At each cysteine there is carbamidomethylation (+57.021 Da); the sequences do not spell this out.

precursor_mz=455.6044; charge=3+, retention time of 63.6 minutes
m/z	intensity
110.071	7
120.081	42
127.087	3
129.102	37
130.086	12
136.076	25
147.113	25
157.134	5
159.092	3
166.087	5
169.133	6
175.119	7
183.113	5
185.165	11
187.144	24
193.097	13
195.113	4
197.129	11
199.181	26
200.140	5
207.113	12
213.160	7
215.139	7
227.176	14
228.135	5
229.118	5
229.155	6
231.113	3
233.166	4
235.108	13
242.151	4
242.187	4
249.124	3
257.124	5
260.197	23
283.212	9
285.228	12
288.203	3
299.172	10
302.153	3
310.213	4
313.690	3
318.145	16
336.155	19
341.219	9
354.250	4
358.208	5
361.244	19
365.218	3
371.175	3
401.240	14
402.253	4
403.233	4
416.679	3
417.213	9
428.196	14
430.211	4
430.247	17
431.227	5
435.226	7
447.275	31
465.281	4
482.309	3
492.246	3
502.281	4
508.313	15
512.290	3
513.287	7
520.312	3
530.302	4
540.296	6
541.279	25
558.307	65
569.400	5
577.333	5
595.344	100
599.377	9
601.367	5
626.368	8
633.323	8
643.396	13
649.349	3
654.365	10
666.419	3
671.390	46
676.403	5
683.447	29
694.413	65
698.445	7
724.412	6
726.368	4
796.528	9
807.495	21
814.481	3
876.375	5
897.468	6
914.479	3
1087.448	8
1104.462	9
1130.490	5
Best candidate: KMGLQIVSFTIK
Confidence: very strong, 99%
Calculated mass: 1363.7897 Da
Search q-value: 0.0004
Measured neutral mass: 1363.791 Da
Stretches of unproven order: K1-L4
Fragment matches:
ion	m/z
Imm-F	120.081
y1-H2O	129.102
y1-NH3	130.086
y1	147.113
int IV-CO	185.165
int TI-CO	187.144
int TI-H2O	197.129
b4-NH3++	207.113
int IV	213.160
int TI	215.139
int FT-H2O	231.113
int SF	235.108
int LQ	242.151
y2-H2O	242.187
int FT	249.124
y2	260.197
int GLQ	299.172
int MGL	302.153
int SFT-H2O	318.145
int SFT	336.155
int QIV	341.219
y3	361.244
a4	402.253
int MGLQ	430.211
b4	430.247
int VSFT	435.226
y4	508.313
b5-H2O	540.296
b5-NH3	541.279
b5	558.307
y5-H2O	577.333
y5	595.344
a6	643.396
b6-NH3	654.365
b6	671.390
y6-H2O	676.403
y6	694.413
y7	807.495

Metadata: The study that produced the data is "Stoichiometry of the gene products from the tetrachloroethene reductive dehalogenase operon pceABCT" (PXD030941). Enzymatic digestion was performed using trypsin. The data come from Orbitrap Exploris 480.